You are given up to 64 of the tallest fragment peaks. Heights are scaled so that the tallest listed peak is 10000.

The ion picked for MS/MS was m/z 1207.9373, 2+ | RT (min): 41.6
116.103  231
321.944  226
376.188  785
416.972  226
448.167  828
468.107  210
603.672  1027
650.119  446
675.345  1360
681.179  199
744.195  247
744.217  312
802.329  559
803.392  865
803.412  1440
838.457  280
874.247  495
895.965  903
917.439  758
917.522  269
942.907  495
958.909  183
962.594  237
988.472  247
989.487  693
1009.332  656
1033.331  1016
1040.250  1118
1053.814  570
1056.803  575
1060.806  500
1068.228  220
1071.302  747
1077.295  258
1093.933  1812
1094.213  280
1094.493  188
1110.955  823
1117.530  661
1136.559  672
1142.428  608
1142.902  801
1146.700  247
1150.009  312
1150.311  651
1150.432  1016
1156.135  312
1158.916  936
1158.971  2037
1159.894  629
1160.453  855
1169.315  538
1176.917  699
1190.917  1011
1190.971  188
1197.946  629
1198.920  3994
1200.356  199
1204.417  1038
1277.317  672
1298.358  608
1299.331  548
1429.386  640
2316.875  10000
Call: FVEWLQNAEEES(+79.97)ES(+79.97)EGEEN
Probability correct: 99%
Formula: C95H137N23O47P2
Calculated monoisotopic mass: 2413.8512 Da
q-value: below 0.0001
Source protein: eIF5-mimic protein 1 (BZW2, Q9Y6E2)
Protein positions: 401-419
Neutral mass: 2413.860 Da
Stretches of unproven order: F1-E3, W4-L5, S12-E13, S14-E15, G16-N19
Fragment assignments:
448.17	y4
744.22	y6
1040.25	y8
1169.32	y9
1298.36	y10
376.19	b3
675.35	b5
803.41	b6
917.44	b7
988.47	b8
1117.53	b9
1071.30	y9-H3PO4
1200.36	y10-H3PO4
1198.92	precursor-H2O^2

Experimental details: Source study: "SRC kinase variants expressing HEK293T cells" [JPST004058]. The analysed material came from Homo sapiens. Sample conditions: strain: HEK293T; material: cell lysate; extract: TiO2 phosphopeptide enrichment. Digestion: trypsin.